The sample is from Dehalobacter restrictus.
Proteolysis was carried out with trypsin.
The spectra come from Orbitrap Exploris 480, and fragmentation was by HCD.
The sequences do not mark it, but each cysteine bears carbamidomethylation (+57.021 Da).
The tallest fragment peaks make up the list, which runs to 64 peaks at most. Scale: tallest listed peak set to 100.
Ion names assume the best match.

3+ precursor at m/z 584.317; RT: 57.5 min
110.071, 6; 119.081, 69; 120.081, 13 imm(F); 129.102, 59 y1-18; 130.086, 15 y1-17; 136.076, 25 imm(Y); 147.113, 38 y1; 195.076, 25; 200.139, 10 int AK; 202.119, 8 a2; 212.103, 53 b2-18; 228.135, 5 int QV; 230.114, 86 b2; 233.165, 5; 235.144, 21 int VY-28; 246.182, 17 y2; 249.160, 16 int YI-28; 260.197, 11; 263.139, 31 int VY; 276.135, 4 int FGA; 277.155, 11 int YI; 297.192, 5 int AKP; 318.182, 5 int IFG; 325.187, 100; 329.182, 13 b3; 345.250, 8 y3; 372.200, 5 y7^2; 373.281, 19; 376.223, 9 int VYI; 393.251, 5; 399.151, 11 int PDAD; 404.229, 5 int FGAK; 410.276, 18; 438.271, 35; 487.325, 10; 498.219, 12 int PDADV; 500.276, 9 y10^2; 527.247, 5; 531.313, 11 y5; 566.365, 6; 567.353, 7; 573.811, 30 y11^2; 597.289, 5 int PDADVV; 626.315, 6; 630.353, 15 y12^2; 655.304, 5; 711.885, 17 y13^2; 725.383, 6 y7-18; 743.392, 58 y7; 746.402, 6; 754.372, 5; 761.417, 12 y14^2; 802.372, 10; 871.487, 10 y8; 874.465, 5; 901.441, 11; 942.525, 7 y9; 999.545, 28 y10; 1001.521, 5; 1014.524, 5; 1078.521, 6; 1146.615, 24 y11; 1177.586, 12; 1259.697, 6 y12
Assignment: TQVYIFGAKPDADVVK
Confidence in the match: 99%
Elemental formula: C81H127N19O24; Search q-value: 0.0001; Source protein: M24 family metallopeptidase (GQ588_08290, A0A857DJI8); Residues: 259-274; Organism: Dehalobacter restrictus; Precursor neutral mass: 1749.929 Da; Order not fixed by the main ion series: T1-Q2, P10-D11, A12-D13